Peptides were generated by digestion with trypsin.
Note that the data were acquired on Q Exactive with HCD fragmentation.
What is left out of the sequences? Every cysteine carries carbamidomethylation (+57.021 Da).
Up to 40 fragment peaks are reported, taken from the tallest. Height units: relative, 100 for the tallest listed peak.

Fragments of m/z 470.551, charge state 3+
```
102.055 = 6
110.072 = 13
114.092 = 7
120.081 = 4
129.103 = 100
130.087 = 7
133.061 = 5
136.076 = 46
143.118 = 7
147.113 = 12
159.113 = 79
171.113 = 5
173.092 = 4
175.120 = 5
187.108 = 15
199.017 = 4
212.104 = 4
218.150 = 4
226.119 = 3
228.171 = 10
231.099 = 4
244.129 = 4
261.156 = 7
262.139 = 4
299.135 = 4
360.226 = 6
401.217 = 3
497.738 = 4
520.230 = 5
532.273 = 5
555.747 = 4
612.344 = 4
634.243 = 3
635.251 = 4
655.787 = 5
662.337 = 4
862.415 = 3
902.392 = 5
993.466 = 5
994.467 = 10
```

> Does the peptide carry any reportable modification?
None to report.

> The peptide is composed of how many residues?
The peptide has 12 residues.

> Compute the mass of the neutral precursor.
Neutral mass: 1408.631 Da; formula: (m/z − 1.00728) × 3.

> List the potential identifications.
VAEAHAENYYDK
Match confidence: 0.99

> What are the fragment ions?
102.055 (immonium E); 110.072 (immonium H); 129.103 (y1-18); 130.087 (y1-17); 136.076 (immonium Y); 143.118 (a2); 147.113 (y1); 171.113 (b2); 244.129 (y2-18); 262.139 (y2); 520.230 (y8^2); 555.747 (y9^2); 655.787 (y11^2); 902.392 (y7)

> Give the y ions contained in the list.
y1, y2, y7, y8, y9 and y11.